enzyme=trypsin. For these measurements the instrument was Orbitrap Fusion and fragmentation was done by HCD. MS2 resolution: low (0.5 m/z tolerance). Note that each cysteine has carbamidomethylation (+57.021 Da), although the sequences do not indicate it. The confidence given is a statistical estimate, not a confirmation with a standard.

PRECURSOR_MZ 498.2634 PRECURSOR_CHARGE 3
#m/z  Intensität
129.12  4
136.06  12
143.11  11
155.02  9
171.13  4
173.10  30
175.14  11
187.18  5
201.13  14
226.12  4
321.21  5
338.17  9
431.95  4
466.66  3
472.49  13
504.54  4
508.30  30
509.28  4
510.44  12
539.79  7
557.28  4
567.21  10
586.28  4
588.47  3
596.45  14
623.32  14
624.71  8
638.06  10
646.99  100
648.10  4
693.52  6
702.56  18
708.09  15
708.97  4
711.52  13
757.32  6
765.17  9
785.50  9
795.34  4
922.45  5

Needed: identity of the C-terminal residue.
Arginine, i.e. R.

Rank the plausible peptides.
AETIRGELDGLYR
Certainty: confident
Other contenders: none found

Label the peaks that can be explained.
136.06 -> imm(Y), 173.10 -> a2, 175.14 -> y1, 201.13 -> b2, 226.12 -> y3^2, 321.21 -> y2-17, 338.17 -> y2, 508.30 -> y4, 509.28 -> y4+i, 539.79 -> y9^2, 596.45 -> y10^2, 623.32 -> y5, 638.06 -> y11-18^2, 646.99 -> y11^2, 702.56 -> y12-18^2, 711.52 -> y12^2, 757.32 -> b7, 922.45 -> y8